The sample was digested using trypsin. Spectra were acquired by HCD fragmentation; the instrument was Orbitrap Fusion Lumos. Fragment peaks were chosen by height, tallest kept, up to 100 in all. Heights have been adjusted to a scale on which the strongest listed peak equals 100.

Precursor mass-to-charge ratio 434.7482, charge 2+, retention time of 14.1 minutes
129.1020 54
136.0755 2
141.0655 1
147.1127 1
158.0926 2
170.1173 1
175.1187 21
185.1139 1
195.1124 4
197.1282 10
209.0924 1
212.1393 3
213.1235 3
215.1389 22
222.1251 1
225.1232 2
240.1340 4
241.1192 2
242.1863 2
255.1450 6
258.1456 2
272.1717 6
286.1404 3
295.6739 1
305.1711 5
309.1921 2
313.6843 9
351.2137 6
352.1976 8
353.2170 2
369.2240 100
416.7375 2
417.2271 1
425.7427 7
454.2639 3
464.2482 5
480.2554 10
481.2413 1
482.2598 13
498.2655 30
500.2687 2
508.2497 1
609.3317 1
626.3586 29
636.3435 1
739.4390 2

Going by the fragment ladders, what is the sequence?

The neutral mass is 867.482 Da for the 2+ precursor at m/z 434.7482.

The y-ion series, read from the C-terminus, with a start of 19.018 (water plus a proton):
y1 175.1187: +156.1009 = R
y2 272.1717: +97.0530 = P
y3 369.2240: +97.0523 = P
y4 498.2655: +129.0415 = E
y5 626.3586: +128.0931 = K
y6 739.4390: +113.0804 = L/I
Difference between MH+ and the last y ion: 129.05 = E

Matched peptide: ELKEPPR. Calculated mass: 867.481 Da. The steps do not tell L from I, so the letters chosen there are not shown by the ladders.

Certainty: 99%
Peak assignments: 158.0926 -> y1-NH3; 175.1187 -> y1; 195.1124 -> internal PP; 215.1389 -> a2; 225.1232 -> b2-H2O; 240.1340 -> internal KE-H2O; 242.1863 -> internal LK; 255.1450 -> y2-NH3; 258.1456 -> internal KE; 272.1717 -> y2; 305.1711 -> y5-NH3^2+; 313.6843 -> y5^2+; 351.2137 -> y3-H2O; 352.1976 -> y3-NH3; 353.2170 -> b3-H2O; 369.2240 -> y3; 425.7427 -> parent-H2O^2+; 480.2554 -> y4-H2O; 481.2413 -> y4-NH3; 482.2598 -> b4-H2O; 498.2655 -> y4; 500.2687 -> b4; 609.3317 -> y5-NH3; 626.3586 -> y5; 739.4390 -> y6